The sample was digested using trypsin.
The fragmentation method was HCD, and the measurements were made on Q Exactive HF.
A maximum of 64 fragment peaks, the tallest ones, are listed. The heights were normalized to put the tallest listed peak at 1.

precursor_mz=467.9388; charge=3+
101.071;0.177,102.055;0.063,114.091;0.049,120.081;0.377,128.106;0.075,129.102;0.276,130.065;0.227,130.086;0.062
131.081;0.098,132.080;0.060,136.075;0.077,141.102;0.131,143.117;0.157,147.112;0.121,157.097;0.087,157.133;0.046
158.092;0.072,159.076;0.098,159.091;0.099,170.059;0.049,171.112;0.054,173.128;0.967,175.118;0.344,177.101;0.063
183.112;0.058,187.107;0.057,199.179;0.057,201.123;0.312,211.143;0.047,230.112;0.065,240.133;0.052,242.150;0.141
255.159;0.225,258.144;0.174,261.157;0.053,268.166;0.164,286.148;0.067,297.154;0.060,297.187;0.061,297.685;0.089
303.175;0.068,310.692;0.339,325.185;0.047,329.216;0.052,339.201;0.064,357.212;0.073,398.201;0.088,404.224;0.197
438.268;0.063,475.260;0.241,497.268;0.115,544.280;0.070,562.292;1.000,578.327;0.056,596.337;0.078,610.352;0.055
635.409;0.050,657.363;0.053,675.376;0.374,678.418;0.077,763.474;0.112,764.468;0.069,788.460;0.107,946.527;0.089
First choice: TVGVVSALLSATQR [99%]
PTMs: none
Calculated monoisotopic mass: 1400.7987 Da
Share of listed intensity explained: 60%
Bond coverage: 11 of 13
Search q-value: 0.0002
Peak annotations: 175.118 [y1], 303.175 [y2], 404.224 [y3], 475.260 [y4], 562.292 [y5], 675.376 [y6], 788.460 [y7], 946.527 [y9], 201.123 [b2], 258.144 [b3], 357.212 [b4], 158.092 [y1-NH3], 286.148 [y2-NH3], 544.280 [y5-H2O], 657.363 [y6-H2O], 183.112 [b2-H2O], 240.133 [b3-H2O], 339.201 [b4-H2O], 438.268 [b5-H2O], 596.337 [b7-H2O], 173.128 [a2], 329.216 [a4], 129.102 [int(VG-CO)], 131.081 [int(SA-CO)], 157.097 [int(VG)], 159.076 [int(SA)], 187.107 [int(VS)], 230.112 [int(TQ)], 101.071 [immonium Q]